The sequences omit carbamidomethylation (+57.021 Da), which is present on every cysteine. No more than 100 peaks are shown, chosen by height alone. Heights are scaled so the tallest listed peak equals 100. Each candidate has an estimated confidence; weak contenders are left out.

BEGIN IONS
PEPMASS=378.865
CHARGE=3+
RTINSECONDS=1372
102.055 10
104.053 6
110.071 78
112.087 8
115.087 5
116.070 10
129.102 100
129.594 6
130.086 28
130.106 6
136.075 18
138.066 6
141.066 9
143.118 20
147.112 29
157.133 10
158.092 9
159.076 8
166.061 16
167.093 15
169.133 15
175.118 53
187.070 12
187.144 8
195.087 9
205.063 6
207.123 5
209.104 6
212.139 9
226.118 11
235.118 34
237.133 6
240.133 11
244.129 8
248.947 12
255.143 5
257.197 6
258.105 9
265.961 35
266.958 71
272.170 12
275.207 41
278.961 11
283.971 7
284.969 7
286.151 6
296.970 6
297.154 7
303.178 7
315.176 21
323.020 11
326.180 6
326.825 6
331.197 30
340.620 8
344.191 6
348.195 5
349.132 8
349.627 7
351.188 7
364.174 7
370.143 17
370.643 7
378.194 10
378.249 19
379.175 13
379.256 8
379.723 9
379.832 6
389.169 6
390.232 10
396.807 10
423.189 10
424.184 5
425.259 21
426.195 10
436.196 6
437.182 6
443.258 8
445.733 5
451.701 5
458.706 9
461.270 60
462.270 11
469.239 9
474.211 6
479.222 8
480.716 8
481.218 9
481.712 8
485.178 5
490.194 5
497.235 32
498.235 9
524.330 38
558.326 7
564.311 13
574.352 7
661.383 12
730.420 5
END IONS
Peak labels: 147.112: y1; 275.207: y2; 390.232: y3; 461.270: y4; 574.352: y5; 205.063: b2; 490.194: b5; 129.102: y1-H2O; 130.086: y1-NH3; 257.197: y2-H2O; 129.594: y2-NH3^2+; 443.258: y4-H2O; 141.066: b2-CH4SO; 240.133: b3-CH4SO; 297.154: b4-CH4SO; 426.195: b5-CH4SO; 497.235: b6-CH4SO; 102.055: immonium E; 104.053: immonium M; 130.106: y1-H2O iso1; 462.270: y4 iso1; 498.235: b6-CH4SO iso1
Candidate: M[Oxidation]GVGEAIADKK, probability 99%
Mods: oxidation on M1
Chemical formula: C47H83N13O17S
Bond coverage: 7 of 10
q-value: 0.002
Order not shown by the fragments: M1-G2, V3-E5

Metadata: The peptides result from digestion with trypsin. The instrument was Q Exactive HF, and the fragmentation method was HCD.